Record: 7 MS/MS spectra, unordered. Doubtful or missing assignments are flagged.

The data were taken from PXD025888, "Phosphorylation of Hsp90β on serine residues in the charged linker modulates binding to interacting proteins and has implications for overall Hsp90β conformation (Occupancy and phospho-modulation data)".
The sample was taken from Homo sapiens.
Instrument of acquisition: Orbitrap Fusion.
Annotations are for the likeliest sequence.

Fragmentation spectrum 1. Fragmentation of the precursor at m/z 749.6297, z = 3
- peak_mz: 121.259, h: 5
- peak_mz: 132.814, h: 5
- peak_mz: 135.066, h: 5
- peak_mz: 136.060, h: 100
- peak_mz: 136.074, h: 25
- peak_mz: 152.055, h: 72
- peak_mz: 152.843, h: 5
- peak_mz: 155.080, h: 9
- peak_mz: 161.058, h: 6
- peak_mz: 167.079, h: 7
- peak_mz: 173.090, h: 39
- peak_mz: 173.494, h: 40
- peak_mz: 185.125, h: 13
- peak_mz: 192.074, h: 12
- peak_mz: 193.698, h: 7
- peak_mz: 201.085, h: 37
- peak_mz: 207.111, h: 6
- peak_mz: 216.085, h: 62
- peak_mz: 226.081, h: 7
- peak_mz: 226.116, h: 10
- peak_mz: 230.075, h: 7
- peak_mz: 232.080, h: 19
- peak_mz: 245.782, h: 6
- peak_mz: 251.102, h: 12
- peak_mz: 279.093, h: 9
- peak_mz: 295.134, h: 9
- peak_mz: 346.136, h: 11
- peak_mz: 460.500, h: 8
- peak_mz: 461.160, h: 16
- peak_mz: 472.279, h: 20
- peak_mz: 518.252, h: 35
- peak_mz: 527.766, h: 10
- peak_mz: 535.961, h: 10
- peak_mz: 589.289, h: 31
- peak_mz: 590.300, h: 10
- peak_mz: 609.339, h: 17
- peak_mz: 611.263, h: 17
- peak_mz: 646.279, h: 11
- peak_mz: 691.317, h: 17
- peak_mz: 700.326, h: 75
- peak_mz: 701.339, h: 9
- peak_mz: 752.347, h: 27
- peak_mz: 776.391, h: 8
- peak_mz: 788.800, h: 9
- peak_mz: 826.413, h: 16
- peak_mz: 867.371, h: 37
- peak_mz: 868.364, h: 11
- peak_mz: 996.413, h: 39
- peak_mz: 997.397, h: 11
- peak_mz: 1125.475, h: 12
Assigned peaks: -
Sequence: no reliable match

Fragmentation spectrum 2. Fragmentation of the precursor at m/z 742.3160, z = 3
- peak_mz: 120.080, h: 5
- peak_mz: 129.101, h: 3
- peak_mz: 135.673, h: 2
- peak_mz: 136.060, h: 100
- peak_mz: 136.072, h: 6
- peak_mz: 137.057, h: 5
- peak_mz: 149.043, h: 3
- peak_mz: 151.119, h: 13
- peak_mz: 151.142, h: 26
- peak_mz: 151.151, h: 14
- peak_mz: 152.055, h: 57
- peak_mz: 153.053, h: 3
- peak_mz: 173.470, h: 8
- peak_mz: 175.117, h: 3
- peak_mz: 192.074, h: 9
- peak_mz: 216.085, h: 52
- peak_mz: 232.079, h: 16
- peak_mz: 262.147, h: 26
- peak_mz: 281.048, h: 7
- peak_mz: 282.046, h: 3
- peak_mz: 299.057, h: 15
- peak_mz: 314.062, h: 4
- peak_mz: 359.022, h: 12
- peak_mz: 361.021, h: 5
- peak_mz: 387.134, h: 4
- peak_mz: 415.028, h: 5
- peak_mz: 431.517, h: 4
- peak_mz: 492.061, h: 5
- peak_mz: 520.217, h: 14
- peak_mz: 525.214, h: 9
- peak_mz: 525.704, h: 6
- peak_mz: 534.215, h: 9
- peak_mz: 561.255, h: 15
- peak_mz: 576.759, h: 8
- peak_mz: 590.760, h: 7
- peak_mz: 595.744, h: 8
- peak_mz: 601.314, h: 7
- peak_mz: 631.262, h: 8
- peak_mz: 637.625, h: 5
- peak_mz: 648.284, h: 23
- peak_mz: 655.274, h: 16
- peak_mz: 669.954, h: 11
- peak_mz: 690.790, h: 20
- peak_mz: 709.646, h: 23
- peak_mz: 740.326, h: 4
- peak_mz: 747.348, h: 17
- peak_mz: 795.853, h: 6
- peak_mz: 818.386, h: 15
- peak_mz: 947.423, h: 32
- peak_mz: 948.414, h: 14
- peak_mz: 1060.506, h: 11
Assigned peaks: -
Sequence: no peptide assigned

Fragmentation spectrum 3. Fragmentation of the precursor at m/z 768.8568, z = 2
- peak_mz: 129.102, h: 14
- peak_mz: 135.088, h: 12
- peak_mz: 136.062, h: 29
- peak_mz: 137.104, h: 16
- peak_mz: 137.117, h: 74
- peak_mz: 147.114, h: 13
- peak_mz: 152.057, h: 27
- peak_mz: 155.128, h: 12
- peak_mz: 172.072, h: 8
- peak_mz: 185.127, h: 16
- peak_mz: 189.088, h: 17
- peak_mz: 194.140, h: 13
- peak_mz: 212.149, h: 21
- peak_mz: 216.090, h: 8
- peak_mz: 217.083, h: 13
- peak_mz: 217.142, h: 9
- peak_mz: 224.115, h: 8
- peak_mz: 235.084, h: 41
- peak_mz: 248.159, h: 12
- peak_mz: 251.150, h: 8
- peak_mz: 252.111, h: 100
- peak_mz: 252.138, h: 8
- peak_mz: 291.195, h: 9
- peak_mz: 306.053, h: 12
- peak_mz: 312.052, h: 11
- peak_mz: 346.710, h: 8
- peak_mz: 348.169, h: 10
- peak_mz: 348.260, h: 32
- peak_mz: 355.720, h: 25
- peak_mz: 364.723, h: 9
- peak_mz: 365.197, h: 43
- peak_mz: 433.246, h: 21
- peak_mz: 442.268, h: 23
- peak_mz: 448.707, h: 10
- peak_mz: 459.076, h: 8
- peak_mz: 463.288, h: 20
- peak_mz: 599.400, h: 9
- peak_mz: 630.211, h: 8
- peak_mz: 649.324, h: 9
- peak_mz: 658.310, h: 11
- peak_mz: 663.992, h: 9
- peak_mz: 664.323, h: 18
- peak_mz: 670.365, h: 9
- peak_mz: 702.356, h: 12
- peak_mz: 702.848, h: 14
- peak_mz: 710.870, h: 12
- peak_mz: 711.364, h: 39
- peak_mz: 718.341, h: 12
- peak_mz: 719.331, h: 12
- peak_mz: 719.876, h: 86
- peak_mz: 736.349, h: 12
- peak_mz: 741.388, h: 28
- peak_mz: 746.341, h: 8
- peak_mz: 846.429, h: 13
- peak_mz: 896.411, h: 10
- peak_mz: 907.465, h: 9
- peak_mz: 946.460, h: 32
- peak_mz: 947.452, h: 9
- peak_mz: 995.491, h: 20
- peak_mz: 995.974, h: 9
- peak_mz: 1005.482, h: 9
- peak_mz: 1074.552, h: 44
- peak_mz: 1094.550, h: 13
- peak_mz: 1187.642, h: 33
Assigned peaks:
- 252.111: b2
- 719.876: prec-H3PO4²⁺
- 1074.552: y10-H3PO4
- 365.197: b3
- 235.084: b2-NH3
- 1187.642: y11-H3PO4
- 946.460: y9-H3PO4
- 433.246: y4
- 129.102: y1-H2O
- 702.848: y12-H2O²⁺
- 147.114: y1
- 248.159: y2
- 718.341: y7-H3PO4
- 348.169: b3-NH3
- 649.324: y6
- 947.452: y9-H3PO4+i
- 224.115: a2
Sequence: NHLKDLS[+79.9663]SEGQTK, very likely
Calculated mass: 1535.6981 Da
Error: +0.6 ppm
Protein match: Centromere protein Q (CENPQ, Q7L2Z9)
Organism: Homo sapiens
Residues the ladder does not order: N1-H2, K4-S7, S8-E9, G10-Q11

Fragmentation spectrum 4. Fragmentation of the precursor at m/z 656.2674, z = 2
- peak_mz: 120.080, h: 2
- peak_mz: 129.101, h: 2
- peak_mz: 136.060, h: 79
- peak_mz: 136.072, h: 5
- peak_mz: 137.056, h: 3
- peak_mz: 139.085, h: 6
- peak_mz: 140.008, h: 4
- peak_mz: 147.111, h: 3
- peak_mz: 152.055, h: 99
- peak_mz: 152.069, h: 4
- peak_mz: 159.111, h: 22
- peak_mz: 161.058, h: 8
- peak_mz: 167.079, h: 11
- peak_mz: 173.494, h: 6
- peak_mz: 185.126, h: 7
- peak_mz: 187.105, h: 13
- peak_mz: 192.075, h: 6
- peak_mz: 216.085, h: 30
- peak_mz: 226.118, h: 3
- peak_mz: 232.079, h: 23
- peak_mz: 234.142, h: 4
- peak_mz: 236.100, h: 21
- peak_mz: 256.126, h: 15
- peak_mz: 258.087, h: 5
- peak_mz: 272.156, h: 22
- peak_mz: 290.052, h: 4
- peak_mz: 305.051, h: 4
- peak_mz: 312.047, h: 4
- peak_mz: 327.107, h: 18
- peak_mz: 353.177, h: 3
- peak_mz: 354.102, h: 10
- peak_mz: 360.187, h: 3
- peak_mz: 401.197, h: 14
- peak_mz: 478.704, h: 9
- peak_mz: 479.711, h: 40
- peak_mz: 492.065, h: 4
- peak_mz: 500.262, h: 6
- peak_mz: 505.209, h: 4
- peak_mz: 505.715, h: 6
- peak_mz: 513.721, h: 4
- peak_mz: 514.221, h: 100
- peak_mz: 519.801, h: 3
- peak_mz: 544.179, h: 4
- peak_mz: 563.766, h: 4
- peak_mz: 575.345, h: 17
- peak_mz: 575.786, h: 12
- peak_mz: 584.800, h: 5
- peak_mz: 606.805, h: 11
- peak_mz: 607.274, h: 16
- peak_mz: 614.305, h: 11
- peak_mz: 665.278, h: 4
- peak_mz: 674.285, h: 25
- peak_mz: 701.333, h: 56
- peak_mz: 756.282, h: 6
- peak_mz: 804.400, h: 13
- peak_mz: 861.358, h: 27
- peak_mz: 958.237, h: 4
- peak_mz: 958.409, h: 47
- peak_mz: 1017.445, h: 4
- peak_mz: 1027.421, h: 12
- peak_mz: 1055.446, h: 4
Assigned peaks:
- 514.221: y9-H3PO4²⁺
- 701.333: y6
- 958.409: y8
- 479.711: y8²⁺
- 861.358: y7
- 159.111: a2
- 272.156: y2
- 607.274: prec-H3PO4²⁺
- 256.126: b3-H3PO4
- 401.197: y3
- 187.105: b2
- 614.305: y5
- 354.102: b3
- 185.126: y1
- 500.262: y4
- 258.087: PC[+57.0215] internal
- 353.177: b4-H3PO4
Sequence: SVS[+79.9663]PC[+57.0215]SNVESR[+10.0083], near certain
Calculated mass: 1310.5202 Da
Error: +0.1 ppm
Protein match: Serine/arginine repetitive matrix protein 2 (SRRM2, Q9UQ35)
Organism: Homo sapiens
Residues the ladder does not order: S1-V2

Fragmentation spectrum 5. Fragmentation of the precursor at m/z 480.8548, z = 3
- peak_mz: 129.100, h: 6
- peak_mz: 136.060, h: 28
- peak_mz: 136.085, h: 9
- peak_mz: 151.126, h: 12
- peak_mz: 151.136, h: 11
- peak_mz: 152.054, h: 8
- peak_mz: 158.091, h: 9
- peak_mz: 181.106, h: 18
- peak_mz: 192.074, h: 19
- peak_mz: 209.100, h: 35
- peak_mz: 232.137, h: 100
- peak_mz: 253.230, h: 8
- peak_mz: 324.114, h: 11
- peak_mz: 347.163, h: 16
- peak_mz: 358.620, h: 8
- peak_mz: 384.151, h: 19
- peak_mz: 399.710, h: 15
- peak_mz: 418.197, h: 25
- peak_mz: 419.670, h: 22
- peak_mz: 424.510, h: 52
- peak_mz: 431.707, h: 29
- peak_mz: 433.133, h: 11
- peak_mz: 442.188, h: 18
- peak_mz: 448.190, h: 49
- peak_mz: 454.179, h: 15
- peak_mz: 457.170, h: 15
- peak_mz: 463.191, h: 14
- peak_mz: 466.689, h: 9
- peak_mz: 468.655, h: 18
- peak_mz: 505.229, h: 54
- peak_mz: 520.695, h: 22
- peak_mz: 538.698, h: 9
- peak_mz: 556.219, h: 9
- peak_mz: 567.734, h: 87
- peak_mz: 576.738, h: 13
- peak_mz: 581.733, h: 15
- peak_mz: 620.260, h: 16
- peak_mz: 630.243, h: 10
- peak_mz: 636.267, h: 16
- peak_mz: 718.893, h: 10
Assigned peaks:
- 232.137: y2
- 567.734: y11-H3PO4²⁺
- 505.229: y5
- 448.190: prec-H3PO4³⁺
- 209.100: b2
- 418.197: y4
- 419.670: b8-H3PO4²⁺
- 181.106: a2
- 468.655: b8²⁺
- 347.163: y3
- 620.260: y6
- 457.170: y12³⁺
- 324.114: b5²⁺
- 556.219: b11-H3PO4²⁺
- 158.091: y1-NH3
- 358.620: b6-H2O²⁺
Sequence: AHS[+79.9663]RDSSDSADGR, toss-up; or AHSRDSS[+79.9663]DSADGR, long shot; or AHSRDS[+79.9663]SDSADGR, long shot
Protein match: Cleavage and polyadenylation specificity factor subunit 7 (CPSF7, Q8N684)
Organism: Homo sapiens

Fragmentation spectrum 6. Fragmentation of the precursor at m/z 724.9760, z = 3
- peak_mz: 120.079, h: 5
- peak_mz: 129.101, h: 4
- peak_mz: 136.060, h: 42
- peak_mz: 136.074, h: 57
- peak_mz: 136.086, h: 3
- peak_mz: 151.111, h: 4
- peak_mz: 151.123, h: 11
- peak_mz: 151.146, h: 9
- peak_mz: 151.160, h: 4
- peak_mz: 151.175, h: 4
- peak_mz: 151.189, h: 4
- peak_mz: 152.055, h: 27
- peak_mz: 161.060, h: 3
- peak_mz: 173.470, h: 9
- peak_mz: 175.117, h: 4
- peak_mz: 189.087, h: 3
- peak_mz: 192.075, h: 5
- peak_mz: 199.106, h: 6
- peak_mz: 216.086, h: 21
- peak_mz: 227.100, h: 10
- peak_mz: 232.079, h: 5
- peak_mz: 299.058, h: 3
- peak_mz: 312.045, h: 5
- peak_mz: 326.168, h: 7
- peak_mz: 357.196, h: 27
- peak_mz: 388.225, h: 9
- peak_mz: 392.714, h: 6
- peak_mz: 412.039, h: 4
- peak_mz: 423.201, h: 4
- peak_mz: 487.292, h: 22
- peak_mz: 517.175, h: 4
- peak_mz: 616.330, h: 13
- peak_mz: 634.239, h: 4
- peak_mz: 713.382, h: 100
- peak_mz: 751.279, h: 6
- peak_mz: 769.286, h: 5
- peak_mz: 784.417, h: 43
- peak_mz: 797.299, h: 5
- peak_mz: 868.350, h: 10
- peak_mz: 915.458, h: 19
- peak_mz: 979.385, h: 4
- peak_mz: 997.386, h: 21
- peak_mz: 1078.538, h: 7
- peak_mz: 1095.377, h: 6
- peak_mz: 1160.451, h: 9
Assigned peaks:
- 713.382: y6
- 136.074: Y immonium
- 784.417: y7
- 357.196: y6²⁺
- 487.292: y4
- 997.386: b9-H3PO4
- 915.458: y8
- 616.330: y5
- 227.100: PE internal
- 868.350: b8-H3PO4
- 1160.451: b10-H3PO4
- 388.225: y3
- 1078.538: y9
- 326.168: PEV internal
- 1095.377: b9
- 392.714: y7²⁺
- 199.106: PE-CO internal
- 769.286: b7-H3PO4
- 120.079: F immonium
- 175.117: y1
Sequence: AYS[+79.9663]FC[+57.0215]GTVEYMAPEVVNR, likely; or AYSFC[+57.0215]GT[+79.9663]VEYMAPEVVNR, long shot

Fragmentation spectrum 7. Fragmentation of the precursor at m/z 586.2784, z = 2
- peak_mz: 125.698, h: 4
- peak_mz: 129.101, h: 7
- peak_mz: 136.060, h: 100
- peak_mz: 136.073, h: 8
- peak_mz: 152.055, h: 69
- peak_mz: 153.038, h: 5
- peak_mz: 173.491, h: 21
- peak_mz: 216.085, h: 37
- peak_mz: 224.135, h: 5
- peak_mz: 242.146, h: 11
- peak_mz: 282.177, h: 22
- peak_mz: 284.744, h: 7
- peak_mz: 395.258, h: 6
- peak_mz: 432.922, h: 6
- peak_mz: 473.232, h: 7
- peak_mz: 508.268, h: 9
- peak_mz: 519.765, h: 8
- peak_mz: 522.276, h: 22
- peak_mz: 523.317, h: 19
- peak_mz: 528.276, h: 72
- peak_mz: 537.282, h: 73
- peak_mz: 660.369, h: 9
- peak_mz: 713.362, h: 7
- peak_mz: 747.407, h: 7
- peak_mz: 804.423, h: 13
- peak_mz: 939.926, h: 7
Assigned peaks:
- 537.282: prec-H3PO4²⁺
- 282.177: y2
- 523.317: y4
- 804.423: y7
- 660.369: y5
- 747.407: y6
- 395.258: y3
Sequence: S[+79.9663]SLGSHQLPR[+10.0083], toss-up; or SS[+79.9663]LGSHQLPR[+10.0083], long shot
Protein match: BAG family molecular chaperone regulator 3 (BAG3, O95817)
Organism: Homo sapiens